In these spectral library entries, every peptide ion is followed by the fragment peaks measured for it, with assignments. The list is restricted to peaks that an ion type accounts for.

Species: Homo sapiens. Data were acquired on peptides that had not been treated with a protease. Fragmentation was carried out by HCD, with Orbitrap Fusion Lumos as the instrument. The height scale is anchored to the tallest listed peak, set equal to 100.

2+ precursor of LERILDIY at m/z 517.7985
```
1. 136.076=16 <imm. Y>
2. 182.081=36 <y(1)>
3. 201.123=4 <LD-CO internal>
4. 215.139=2 <a(2)>
5. 229.118=3 <LD internal>
6. 243.133=1 <b(2)>
7. 295.165=4 <y(2)>
8. 370.719=6 <b(6)++>
9. 399.235=3 <b(3)>
10. 498.304=2 <RILD internal>
11. 512.319=3 <b(4)>
12. 597.407=2 <a(5)>
13. 625.403=6 <b(5)>
14. 722.421=1 <b(6)-H2O>
15. 740.431=100 <b(6)>
16. 792.463=2 <y(6)>
17. 825.522=2 <a(7)>
18. 853.514=31 <b(7)>
19. 921.503=1 <y(7)>
```
Match probability: 0.99

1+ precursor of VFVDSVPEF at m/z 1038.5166
```
1. 120.081=20 <imm. F>
2. 219.149=60 <a(2)>
3. 247.144=100 <b(2)>
4. 277.118=24 <y(2)-H2O>
5. 284.124=89 <VDS-H2O internal>
6. 295.129=8 <y(2)>
7. 302.134=44 <VDS internal>
8. 346.213=27 <b(3)>
9. 362.171=43 <FVD internal>
10. 392.182=97 <y(3)>
11. 401.203=32 <VDSV internal>
12. 449.203=27 <FVDS internal>
13. 461.239=16 <b(4)>
14. 491.251=8 <y(4)>
15. 520.277=18 <a(5)>
16. 530.261=66 <b(5)-H2O>
17. 548.272=28 <b(5)>
18. 629.333=8 <b(6)-H2O>
```
Match probability: 0.99

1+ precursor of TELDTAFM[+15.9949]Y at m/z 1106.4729
```
1. 120.081=28 <imm. F>
2. 203.102=29 <a(2)>
3. 231.098=90 <b(2)>
4. 265.118=30 <y(2)-CH4SO>
5. 311.105=19 <y(2)-H2O>
6. 312.156=36 <LDT-H2O internal>
7. 320.161=34 <TAF internal>
8. 329.117=100 <y(2)>
9. 330.165=27 <LDT internal>
10. 340.149=15 <ELD-H2O internal>
11. 344.181=22 <b(3)>
12. 358.163=18 <ELD internal>
13. 412.187=43 <y(3)-CH4SO>
14. 435.187=20 <DTAF internal>
15. 459.209=34 <b(4)>
16. 476.186=52 <y(3)>
17. 613.283=35 <b(6)-H2O>
18. 760.347=25 <b(7)-H2O>
```
Match probability: 0.99

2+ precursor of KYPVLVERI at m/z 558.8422
```
1. 132.102=5 <y(1)>
2. 136.076=21 <imm. Y>
3. 169.134=6 <PV-CO internal>
4. 197.129=7 <PV internal>
5. 274.155=4 <b(2)-H2O>
6. 275.139=4 <b(2)-NH3>
7. 292.166=11 <b(2)>
8. 413.263=20 <y(7)++>
9. 494.795=4 <y(8)++>
10. 516.314=7 <y(4)>
11. 629.399=16 <y(5)>
12. 728.466=8 <y(6)>
13. 825.520=100 <y(7)>
14. 988.583=16 <y(8)>
```
Match probability: 0.99

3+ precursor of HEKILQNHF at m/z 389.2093
```
1. 110.071=100 <imm. H>
2. 120.081=90 <imm. F>
3. 166.086=33 <y(1)>
4. 239.114=13 <a(2)>
5. 245.643=13 <b(4)-H2O++>
6. 249.098=16 <b(2)-H2O>
7. 267.109=43 <b(2)>
8. 303.145=27 <y(2)>
9. 395.203=19 <b(3)>
10. 417.188=13 <y(3)>
11. 490.279=19 <b(4)-H2O>
12. 528.220=26 <y(4)-NH3>
13. 658.329=20 <y(5)>
```
Match probability: 0.99

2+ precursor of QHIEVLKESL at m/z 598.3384
```
1. 110.071=18 <imm. H>
2. 217.082=19 <ES internal>
3. 219.134=25 <y(2)>
4. 248.114=35 <b(2)-H2O>
5. 249.098=100 <b(2)-NH3>
6. 266.124=28 <b(2)>
7. 342.203=18 <IEV internal>
8. 362.182=22 <b(3)-NH3>
9. 379.209=23 <b(3)>
10. 476.271=40 <y(4)>
11. 480.270=18 <b(8)-H2O++>
12. 491.226=32 <b(4)-NH3>
13. 534.309=19 <y(9)++>
14. 589.334=79 <precursor-H2O++>
15. 589.830=87 <precursor-NH3++>
16. 590.295=25 <b(5)-NH3>
17. 688.424=18 <y(6)>
18. 702.391=31 <b(6)-H2O>
19. 799.455=22 <y(7)-H2O>
20. 817.465=34 <y(7)>
21. 930.552=36 <y(8)>
```
Match probability: 0.99